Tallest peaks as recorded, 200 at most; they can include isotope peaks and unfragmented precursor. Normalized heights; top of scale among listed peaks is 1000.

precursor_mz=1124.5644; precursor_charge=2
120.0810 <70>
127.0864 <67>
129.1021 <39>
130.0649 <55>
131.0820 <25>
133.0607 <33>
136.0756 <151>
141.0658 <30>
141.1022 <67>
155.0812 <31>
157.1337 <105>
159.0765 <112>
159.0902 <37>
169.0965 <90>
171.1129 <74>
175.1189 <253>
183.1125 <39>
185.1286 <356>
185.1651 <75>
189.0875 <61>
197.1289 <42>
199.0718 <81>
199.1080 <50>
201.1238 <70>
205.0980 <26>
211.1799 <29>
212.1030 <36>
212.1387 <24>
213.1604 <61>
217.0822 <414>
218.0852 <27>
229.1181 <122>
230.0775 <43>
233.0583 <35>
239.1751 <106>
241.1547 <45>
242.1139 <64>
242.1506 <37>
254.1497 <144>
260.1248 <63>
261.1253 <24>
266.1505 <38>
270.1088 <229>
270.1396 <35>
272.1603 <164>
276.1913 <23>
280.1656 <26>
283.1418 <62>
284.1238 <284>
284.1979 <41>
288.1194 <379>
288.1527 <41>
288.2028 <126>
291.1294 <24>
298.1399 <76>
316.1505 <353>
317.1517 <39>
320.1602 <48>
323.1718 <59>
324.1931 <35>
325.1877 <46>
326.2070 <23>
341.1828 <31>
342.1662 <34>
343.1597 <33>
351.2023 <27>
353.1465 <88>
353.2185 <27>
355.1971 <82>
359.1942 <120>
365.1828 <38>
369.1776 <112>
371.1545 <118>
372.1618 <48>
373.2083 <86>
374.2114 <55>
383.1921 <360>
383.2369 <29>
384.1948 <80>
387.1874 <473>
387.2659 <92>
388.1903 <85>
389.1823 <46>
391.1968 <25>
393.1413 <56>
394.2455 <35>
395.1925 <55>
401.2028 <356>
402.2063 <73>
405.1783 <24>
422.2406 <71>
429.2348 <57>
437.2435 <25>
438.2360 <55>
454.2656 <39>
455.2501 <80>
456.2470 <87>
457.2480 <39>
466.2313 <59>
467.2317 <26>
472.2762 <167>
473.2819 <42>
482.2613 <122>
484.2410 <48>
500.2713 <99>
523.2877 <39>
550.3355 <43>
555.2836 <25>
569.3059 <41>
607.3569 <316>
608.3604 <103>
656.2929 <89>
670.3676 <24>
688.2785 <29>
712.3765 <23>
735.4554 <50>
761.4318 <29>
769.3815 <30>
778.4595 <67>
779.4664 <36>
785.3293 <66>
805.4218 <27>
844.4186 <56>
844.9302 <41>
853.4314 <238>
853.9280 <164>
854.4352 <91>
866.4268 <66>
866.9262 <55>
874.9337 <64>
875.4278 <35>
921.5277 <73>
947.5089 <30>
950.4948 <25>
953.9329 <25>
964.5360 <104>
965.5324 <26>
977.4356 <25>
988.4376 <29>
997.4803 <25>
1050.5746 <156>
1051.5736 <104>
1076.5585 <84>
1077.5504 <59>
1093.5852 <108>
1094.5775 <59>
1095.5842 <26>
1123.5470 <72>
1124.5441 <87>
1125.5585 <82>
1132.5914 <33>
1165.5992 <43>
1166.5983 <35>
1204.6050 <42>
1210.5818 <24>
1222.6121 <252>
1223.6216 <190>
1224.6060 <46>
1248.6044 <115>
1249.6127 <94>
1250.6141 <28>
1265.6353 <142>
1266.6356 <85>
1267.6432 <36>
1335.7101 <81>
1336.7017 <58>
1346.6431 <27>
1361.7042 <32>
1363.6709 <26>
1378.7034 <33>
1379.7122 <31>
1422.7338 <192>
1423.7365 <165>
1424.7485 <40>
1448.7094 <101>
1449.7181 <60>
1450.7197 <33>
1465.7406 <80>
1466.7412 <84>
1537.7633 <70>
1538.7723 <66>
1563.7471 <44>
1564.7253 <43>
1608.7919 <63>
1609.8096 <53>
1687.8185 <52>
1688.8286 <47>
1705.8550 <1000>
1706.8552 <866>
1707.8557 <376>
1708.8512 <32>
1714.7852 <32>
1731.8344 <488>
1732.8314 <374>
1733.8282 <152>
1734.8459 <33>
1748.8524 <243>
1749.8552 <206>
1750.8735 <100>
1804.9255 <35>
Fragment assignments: no assignments
Interpretation: no confident match

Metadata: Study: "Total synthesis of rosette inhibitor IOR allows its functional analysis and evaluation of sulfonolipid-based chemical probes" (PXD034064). The protease used was trypsin.